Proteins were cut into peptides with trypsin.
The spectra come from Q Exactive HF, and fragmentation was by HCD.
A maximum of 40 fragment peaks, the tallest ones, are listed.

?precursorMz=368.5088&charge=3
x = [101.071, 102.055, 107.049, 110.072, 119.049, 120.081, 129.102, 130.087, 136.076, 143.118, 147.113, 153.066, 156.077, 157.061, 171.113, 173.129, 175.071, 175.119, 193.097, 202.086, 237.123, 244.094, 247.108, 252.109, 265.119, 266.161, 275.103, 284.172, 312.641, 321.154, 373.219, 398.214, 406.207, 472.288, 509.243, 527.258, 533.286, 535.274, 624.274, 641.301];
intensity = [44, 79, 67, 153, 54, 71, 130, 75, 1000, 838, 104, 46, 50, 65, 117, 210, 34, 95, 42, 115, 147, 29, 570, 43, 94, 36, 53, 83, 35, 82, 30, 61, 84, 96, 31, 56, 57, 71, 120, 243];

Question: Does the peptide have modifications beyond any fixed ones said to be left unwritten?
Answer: No modification to report.

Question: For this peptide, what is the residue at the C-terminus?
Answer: Residue: lysine (K).

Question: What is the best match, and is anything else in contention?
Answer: EYGINENHK
P(correct): 0.99
Other contenders: none found

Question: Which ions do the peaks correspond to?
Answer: 102.055 (a1), 110.072 (Imm-H), 129.102 (y1-H2O), 130.087 (y1-NH3), 136.076 (Imm-Y), 143.118 (internal GI-CO), 147.113 (y1), 171.113 (internal GI), 244.094 (internal NE), 252.109 (internal NH), 265.119 (a2), 266.161 (y2-H2O), 275.103 (b2-H2O), 284.172 (y2), 312.641 (y5-NH3^2+), 321.154 (y5^2+), 398.214 (y3), 406.207 (y7^2+), 509.243 (y4-H2O), 527.258 (y4), 624.274 (y5-NH3), 641.301 (y5)

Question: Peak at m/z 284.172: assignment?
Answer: The signal at m/z 284.172 is annotated y2: the last 2 residues (HK), charge 1+.

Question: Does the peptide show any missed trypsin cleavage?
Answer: None were missed.

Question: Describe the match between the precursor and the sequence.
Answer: That is an error of +0.2 ppm, since the calculated m/z is 368.5087.